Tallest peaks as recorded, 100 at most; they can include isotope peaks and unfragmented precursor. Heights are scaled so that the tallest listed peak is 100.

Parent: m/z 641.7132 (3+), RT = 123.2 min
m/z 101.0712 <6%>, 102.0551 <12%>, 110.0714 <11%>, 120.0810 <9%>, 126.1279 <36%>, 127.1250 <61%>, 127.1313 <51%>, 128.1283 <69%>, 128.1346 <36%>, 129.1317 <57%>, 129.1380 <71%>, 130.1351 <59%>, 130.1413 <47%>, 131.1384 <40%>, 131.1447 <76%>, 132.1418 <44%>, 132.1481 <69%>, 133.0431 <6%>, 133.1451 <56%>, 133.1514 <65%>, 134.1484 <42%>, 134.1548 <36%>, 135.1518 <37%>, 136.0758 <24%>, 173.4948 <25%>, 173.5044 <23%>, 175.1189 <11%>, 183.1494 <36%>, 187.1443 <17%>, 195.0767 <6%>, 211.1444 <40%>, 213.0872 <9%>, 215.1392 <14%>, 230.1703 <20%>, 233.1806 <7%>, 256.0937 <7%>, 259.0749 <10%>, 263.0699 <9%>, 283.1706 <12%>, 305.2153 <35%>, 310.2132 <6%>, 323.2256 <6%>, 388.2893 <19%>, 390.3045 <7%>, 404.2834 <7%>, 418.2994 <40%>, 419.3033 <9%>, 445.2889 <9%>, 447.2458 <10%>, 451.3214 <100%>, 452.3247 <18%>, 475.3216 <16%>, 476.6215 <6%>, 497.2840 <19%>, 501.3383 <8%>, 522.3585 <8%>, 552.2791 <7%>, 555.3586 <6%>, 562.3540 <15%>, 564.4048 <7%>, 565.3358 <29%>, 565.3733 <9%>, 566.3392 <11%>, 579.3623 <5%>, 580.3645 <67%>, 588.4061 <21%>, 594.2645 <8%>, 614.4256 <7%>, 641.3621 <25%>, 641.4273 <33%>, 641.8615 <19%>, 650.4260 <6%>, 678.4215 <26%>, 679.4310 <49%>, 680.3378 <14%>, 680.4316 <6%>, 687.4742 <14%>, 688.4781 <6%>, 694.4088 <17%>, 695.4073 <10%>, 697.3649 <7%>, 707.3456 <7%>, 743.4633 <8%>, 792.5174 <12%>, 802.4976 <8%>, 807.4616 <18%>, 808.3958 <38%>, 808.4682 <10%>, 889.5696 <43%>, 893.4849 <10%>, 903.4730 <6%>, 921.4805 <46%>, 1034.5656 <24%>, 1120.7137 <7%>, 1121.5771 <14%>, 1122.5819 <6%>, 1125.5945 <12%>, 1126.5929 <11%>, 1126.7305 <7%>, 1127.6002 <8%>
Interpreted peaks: {"451.3214": "y(1)+", "131.1447": "tag reporter", "129.1380": "tag reporter", "128.1283": "tag reporter", "132.1481": "tag reporter", "580.3645": "y(2)+", "133.1514": "tag reporter", "127.1250": "tag reporter", "130.1351": "tag reporter", "129.1317": "tag reporter", "133.1451": "tag reporter", "127.1313": "tag reporter", "679.4310": "y(3)+", "130.1413": "tag reporter", "921.4805": "b(8)+", "132.1418": "tag reporter", "889.5696": "y(5)+", "134.1484": "tag reporter", "131.1384": "tag reporter", "808.3958": "b(7)+", "135.1518": "tag reporter", "126.1279": "tag reporter", "134.1548": "tag reporter", "128.1346": "tag reporter", "305.2153": "intact tag", "1034.5656": "b(9)+", "452.3247": "y(1)+ iso1", "187.1443": "a(2)+", "562.3540": "y(2)-H2O+", "215.1392": "b(2)+", "680.3378": "b(6)+", "102.0551": "Imm-E", "792.5174": "y(4)+", "110.0714": "Imm-H", "893.4849": "a(8)+", "445.2889": "y(5)++", "552.2791": "b(5)+", "903.4730": "b(8)-H2O+", "101.0712": "Imm-Q", "680.4316": "y(3)+ iso1", "310.2132": "int(PLV)"}
Potential peptides:
#1 TLAEHQQLIPLVEK(tmtpro), probability 0.99
Mods: a TMTpro tag on K14
Chemical formula: C81[13C]7H148N20[15N]2O25
Calculated monoisotopic mass: 1922.1162 Da
Error: +0.8 ppm
Bond coverage: 10 of 13
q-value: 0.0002
Protein match: Ubiquitin carboxyl-terminal hydrolase isozyme L5 (Uchl5, Q9WUP7)
Residues: 302-315

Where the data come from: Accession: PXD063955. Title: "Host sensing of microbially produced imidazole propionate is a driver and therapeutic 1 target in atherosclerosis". Source organism: Mus musculus. Digest: trypsin. The peptide ions were fragmented by HCD; the mass spectrometer was Orbitrap Fusion.